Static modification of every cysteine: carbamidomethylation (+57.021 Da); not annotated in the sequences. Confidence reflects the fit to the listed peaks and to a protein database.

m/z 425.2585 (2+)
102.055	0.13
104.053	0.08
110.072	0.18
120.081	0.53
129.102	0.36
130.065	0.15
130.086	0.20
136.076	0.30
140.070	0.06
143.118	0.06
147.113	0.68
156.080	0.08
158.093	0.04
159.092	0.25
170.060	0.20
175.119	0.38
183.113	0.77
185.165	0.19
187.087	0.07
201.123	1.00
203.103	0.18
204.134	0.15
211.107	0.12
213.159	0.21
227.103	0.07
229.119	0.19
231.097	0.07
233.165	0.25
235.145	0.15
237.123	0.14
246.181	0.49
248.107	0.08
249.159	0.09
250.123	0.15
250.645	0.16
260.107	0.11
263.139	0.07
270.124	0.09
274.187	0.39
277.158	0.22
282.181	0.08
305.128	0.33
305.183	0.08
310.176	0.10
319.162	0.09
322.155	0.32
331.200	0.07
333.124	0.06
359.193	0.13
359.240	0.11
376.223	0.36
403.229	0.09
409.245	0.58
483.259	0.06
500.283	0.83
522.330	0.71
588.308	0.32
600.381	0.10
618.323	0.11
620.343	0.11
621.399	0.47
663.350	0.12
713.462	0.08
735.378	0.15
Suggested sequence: EVVLYVK (prob. 99%)
Chemical formula: C41H68N8O11
Mass error: +2.0 ppm
Share of listed intensity explained: 39%
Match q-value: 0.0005
Residues whose order the peaks leave open: E1-V2
Peak annotations: 147.113 [y1] | 246.181 [y2] | 409.245 [y3] | 522.330 [y4] | 621.399 [y5] | 229.119 [b2] | 129.102 [y1-H2O] | 130.086 [y1-NH3] | 211.107 [b2-H2O] | 310.176 [b3-H2O] | 102.055 [a1] | 201.123 [a2] | 376.223 [internal VLY] | 136.076 [imm Y]

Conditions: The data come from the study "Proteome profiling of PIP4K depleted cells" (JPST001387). Taxon: Homo sapiens. Conditions of this sample: strain: U2OS; material: cells. Peptides were produced with trypsin as the protease. The instrument was Q Exactive.